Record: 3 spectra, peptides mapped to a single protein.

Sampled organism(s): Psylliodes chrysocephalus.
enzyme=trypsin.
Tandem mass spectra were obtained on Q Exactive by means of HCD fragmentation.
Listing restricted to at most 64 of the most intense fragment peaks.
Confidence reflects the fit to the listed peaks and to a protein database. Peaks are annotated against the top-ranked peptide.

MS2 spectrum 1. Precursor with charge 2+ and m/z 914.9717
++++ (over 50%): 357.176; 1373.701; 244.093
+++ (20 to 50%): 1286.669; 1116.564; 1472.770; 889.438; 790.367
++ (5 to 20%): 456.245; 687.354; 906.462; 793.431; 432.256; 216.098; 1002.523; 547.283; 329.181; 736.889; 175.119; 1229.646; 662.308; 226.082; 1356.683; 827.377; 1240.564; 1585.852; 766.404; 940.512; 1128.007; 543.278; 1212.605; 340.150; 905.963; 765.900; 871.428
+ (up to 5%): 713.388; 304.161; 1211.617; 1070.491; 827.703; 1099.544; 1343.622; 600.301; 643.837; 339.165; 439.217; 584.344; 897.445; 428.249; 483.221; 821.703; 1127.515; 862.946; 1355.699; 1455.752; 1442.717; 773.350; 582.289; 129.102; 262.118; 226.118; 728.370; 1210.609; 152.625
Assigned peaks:
175.12 → y1
216.10 → a2
226.08 → b2-H2O
244.09 → b2
304.16 → y2
329.18 → a3
339.17 → b3-H2O
340.15 → b3-NH3
357.18 → b3
428.25 → a4
432.26 → y3
439.22 → b4-NH3
456.25 → b4
543.28 → b5
547.28 → y4
582.29 → b6-H2O
600.30 → b6
643.84 → y11 2+
662.31 → y5
687.35 → y12 2+
713.39 → b7
728.37 → y13-NH3 2+
736.89 → y13 2+
790.37 → y6
793.43 → y14 2+
871.43 → y7-H2O
889.44 → y7
905.96 → precursor-H2O 2+
906.46 → precursor-NH3 2+
940.51 → b9
1002.52 → y8
1099.54 → y9-NH3
1116.56 → y9
1229.65 → y10
1286.67 → y11
1355.70 → y12-H2O
1356.68 → y12-NH3
1373.70 → y12
1455.75 → y13-NH3
1472.77 → y13
1585.85 → y14
Proposed sequence: NELVSGLNLVQDDKER, probability 99%

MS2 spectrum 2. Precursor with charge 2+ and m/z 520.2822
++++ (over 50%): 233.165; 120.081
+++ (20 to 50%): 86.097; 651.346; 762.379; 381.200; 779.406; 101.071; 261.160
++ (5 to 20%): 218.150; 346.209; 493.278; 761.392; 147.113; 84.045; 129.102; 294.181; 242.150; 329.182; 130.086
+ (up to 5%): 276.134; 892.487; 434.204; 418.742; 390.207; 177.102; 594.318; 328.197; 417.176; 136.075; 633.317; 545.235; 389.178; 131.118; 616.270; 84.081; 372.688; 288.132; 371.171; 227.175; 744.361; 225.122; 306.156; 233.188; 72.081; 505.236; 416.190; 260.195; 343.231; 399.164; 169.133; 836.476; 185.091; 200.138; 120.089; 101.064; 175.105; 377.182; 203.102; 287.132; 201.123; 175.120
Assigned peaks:
84.05 → imm. Q-NH3
84.08 → imm. K-NH3
86.10 → imm. L/I
101.07 → imm. Q
120.08 → imm. F
129.10 → y1-H2O
130.09 → y1-NH3
147.11 → y1
200.14 → y2-H2O
201.12 → y2-NH3
218.15 → y2
233.17 → a2
242.15 → internal LQ
261.16 → b2
276.13 → internal FQ
328.20 → y3-H2O
329.18 → y3-NH3
346.21 → y3
377.18 → internal TFQ
381.20 → y7-H2O 2+
390.21 → y7 2+
434.20 → internal QGTF
493.28 → y4
594.32 → y5
651.35 → y6
761.39 → y7-H2O
762.38 → y7-NH3
779.41 → y7
892.49 → y8
Proposed sequence: FLQGTFQAK, probability 99%

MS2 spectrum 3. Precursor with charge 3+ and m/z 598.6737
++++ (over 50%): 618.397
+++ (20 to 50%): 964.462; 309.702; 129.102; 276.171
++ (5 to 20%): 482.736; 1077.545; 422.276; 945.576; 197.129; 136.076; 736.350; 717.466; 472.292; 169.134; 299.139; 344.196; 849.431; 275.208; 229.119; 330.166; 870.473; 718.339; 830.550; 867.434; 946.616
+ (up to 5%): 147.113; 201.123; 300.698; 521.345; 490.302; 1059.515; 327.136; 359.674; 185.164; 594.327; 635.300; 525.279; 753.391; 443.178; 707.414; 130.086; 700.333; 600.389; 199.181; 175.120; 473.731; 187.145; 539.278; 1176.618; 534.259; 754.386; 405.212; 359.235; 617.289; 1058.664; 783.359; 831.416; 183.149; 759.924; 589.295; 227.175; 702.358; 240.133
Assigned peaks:
129.10 → y1-H2O
130.09 → y1-NH3
147.11 → y1
169.13 → internal VP-CO
197.13 → internal VP
201.12 → internal ID-CO
229.12 → internal ID
275.21 → y2
276.17 → b2
309.70 → y5 2+
330.17 → internal TID
344.20 → internal PVF
359.24 → y6 2+
359.67 → b6-H2O 2+
405.21 → b3
422.28 → y3
472.29 → internal PVFK
473.73 → b8-H2O 2+
482.74 → b8 2+
521.35 → y4
534.26 → b4
539.28 → b9 2+
617.29 → b5-H2O
618.40 → y5
635.30 → b5
717.47 → y6
718.34 → b6-H2O
736.35 → b6
759.92 → y13 2+
830.55 → y7
849.43 → b7
945.58 → y8
964.46 → b8
1058.66 → y9
1077.55 → b9
1176.62 → b10
Proposed sequence: FKEETTIDLVPVFKK, probability 99%

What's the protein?
Serpin domain-containing protein (PSYICH_LOCUS5974, A0A9P0CSX8).

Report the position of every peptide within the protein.
NELVSGLNLVQDDKER (74-89), FLQGTFQAK (217-225), FKEETTIDLVPVFKK (287-301).

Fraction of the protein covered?
10% (40 of 389 residues).